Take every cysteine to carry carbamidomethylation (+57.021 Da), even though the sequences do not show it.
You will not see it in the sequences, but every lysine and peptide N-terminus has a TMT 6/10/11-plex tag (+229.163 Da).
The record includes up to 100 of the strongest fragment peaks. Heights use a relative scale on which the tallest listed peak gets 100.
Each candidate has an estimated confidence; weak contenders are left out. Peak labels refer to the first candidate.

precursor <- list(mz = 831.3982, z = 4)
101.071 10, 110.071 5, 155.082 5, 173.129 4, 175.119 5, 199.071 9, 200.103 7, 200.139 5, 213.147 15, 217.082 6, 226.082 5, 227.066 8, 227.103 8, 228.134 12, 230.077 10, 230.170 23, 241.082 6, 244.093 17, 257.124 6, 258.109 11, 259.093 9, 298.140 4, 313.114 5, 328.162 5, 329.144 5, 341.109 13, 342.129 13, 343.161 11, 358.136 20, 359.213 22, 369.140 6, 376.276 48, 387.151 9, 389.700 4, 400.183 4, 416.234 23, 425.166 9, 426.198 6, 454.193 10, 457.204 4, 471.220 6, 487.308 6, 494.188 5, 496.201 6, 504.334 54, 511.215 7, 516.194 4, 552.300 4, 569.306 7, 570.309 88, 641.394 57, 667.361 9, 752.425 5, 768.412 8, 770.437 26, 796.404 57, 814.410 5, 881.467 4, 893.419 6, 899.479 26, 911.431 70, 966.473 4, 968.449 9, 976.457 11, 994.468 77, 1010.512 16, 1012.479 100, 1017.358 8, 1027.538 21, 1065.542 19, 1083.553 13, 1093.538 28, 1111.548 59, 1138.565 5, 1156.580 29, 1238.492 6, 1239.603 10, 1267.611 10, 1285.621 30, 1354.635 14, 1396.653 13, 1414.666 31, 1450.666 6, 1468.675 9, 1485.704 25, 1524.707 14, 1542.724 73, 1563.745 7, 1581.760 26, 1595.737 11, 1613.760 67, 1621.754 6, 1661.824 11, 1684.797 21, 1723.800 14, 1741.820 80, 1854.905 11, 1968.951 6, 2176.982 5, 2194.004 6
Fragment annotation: 376.28 (y1), 504.33 (y2), 641.39 (y3), 770.44 (y4), 899.48 (y5), 1027.54 (y6), 1156.58 (y7), 1285.62 (y8), 1414.67 (y9), 1485.70 (y10), 1542.72 (y11), 1613.76 (y12), 1684.80 (y13), 1741.82 (y14), 1854.91 (y15), 1968.95 (y16), 359.21 (b1), 416.23 (b2), 570.31 (b4), 667.36 (b5), 796.40 (b6), 911.43 (b7), 1012.48 (b8), 1111.55 (b9), 1239.60 (b10), 1354.64 (b11), 1468.68 (b12), 1581.76 (b13), 487.31 (y2-NH3), 752.43 (y4-H2O), 881.47 (y5-H2O), 1010.51 (y6-NH3), 1138.57 (y7-H2O), 1267.61 (y8-H2O), 1396.65 (y9-H2O), 1524.71 (y11-H2O), 1595.74 (y12-H2O), 1723.80 (y14-H2O), 976.46 (y16-NH3 2+), 2194.00 (y18-H2O), 552.30 (b4-H2O), 893.42 (b7-H2O), 994.47 (b8-H2O), 1093.54 (b9-H2O), 1450.67 (b12-H2O), 1563.75 (b13-H2O), 1621.75 (b14-NH3), 768.41 (a6), 1083.55 (a9), 155.08 (GP internal), 199.07 (DT-H2O internal), 200.10 (GAA internal), 200.14 (VQ-CO internal), 217.08 (DT internal), 227.10 (PE internal), 228.13 (VQ internal), 230.08 (DN internal), 241.08 (EE-H2O internal), 244.09 (QD internal), 257.12 (GAAG internal), 258.11 (EQ internal), 259.09 (EE internal), 329.14 (AGAE internal), 342.13 (PED internal), 343.16 (VQD internal), 358.14 (QDN internal), 369.14 (EEQ-H2O internal), 387.15 (EEQ internal), 400.18 (DNLG internal), 457.20 (VQDN internal), 471.22 (QDNL internal), 496.20 (PGPED internal), 516.19 (EEEQ internal), 101.07 (Q immonium), 110.07 (H immonium), 230.17 (whole tag)
Top hit: EGPGPEDTVQDNLGAAGAEEEQEEHQK
Match confidence: 99%
Modified residues: only the fixed ones
Chemical formula: C132[13C]8H218N36[15N]2O55
Intensity explained: 90%
Bonds covered: 25 of 26
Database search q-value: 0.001
Source protein: Lymphocyte-specific protein 1 (LSP1, P33241)
Observed mass: 3321.564 Da
Order not shown by the fragments: P3-G4

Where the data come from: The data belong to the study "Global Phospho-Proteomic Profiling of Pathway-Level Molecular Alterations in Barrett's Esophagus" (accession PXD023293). The sample comes from Homo sapiens. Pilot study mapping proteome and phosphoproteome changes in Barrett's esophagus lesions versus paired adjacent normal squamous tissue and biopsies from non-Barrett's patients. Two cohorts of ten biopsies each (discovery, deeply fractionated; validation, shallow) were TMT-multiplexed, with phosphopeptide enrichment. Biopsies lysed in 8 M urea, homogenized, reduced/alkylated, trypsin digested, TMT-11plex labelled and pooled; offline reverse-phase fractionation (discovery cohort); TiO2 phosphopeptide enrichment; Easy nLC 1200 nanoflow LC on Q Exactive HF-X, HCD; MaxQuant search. Recorded for this sample: material: esophageal biopsy; multiplexed: Barrett's esophagus, paired adjacent normal and non-Barrett's control biopsies. Proteins were subjected to digestion with trypsin. Run on Q Exactive HF-X. Fragments with a clear isotope pattern were recalculated as singly charged ions.